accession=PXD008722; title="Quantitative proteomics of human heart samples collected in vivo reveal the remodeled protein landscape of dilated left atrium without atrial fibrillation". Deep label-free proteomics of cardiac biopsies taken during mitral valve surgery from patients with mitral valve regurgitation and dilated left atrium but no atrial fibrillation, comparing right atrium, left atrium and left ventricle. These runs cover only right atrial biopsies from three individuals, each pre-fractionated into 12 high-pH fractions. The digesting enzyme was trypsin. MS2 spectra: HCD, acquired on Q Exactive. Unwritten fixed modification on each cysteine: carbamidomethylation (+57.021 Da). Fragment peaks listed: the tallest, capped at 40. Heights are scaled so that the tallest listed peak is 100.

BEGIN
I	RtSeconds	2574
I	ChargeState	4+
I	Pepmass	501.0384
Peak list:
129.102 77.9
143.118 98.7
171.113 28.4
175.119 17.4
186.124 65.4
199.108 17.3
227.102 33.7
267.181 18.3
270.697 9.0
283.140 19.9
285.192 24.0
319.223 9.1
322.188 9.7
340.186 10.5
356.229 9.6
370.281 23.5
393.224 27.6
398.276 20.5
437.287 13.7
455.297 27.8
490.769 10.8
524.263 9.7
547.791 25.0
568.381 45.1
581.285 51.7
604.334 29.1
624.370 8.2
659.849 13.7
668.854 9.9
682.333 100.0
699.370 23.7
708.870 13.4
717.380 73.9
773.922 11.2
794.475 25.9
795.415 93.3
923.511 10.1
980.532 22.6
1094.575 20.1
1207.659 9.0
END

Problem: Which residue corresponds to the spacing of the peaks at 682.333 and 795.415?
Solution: A gap of 113.082 fits leucine or isoleucine (L/I), residue mass 113.084.

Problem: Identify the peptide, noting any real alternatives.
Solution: AVGKVIPELNGKLTGMAFR
P(correct): 99%
Close rivals: none

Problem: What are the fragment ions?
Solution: 682.333 is y6; 143.118 is a2; 795.415 is y7; 717.380 is y13^2+; 186.124 is internal GK; 581.285 is y5; 568.381 is b6; 227.102 is internal PE; 604.334 is y11^2+; 171.113 is b2; 455.297 is b5; 393.224 is y3; 794.475 is b8; 547.791 is y10^2+; 285.192 is internal VGK; 980.532 is y9; 398.276 is internal GKVI; 1094.575 is y10; 175.119 is y1; 199.108 is internal PE-28; 659.849 is y12-18^2+; 437.287 is b5-18; 708.870 is y13-17^2+; 773.922 is y14^2+; 490.769 is y9^2+; 340.186 is internal IPE; 923.511 is y8; 668.854 is y12^2+; 322.188 is y2; 524.263 is y4; 356.229 is b4; 1207.659 is y11

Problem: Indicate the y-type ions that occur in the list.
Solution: y1, y2, y3, y4, y5, y6, y7, y8, y9, y10, y11, y12, y13 and y14.

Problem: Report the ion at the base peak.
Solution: That's y6 at m/z 682.333, in other words the last 6 residues (TGMAFR), charge 1+.

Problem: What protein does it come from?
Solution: Glyceraldehyde-3-phosphate dehydrogenase (GAPDH, P04406), residues 216 to 234.

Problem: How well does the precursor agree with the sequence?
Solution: Expected m/z 501.0383; deviation +0.2 ppm.